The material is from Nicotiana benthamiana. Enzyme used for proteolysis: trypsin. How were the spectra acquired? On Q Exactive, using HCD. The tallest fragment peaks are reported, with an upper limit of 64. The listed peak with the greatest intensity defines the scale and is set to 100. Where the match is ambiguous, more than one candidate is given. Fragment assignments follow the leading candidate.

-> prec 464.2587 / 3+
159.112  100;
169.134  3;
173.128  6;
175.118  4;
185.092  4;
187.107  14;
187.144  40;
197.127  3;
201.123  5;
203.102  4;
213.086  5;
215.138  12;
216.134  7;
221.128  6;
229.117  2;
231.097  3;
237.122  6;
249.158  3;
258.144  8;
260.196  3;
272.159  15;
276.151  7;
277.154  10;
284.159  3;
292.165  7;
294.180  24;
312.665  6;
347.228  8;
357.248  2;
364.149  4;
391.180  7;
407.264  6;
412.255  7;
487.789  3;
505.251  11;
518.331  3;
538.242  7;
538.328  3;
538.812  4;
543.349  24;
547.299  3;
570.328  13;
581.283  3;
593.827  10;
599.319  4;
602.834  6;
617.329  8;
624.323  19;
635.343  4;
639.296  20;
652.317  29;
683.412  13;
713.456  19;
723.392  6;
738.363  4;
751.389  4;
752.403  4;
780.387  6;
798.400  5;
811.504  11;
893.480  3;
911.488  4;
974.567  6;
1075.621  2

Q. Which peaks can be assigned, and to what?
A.
294.180: y2
407.264: y3
570.328: y4
683.412: y5
811.504: y6
974.567: y7
487.789: y7++
1075.621: y8
602.834: y9++
187.107: b2
277.154: y2-NH3
593.827: y9-H2O++
159.112: a2
518.331: internal-KIYI

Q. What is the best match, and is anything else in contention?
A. SVETYKIYIFK, probability 99%